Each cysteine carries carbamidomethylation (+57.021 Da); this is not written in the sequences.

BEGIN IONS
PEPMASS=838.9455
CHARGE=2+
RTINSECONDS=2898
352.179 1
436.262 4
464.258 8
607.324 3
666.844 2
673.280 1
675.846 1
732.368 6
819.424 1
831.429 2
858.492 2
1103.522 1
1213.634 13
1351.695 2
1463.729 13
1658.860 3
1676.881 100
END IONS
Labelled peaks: 858.492: y7, 1213.634: y11, 607.324: y11++, 675.846: y12++ +H, 464.258: b5, 732.368: b8 +PGN, 819.424: b9 +S, 666.844: y12-H2O++, 1676.881: parent
ID: IVGGHPGNSPWTVSLR (confidence 90%)
Modifications: none
Chemical formula: C75H117N23O21
Mass error: -1.8 ppm
Intensity explained: 84%
Cleavages seen: 4 of 15
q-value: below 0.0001
Order not shown by the fragments: I1-G4, P6-N8, P10-R16

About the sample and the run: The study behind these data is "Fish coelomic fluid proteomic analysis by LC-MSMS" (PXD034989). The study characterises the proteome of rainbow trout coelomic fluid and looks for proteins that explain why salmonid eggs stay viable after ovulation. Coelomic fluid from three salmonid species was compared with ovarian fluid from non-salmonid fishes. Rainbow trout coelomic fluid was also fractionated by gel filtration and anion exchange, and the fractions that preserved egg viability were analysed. The digestion used trypsin. MS instrument: timsTOF Pro.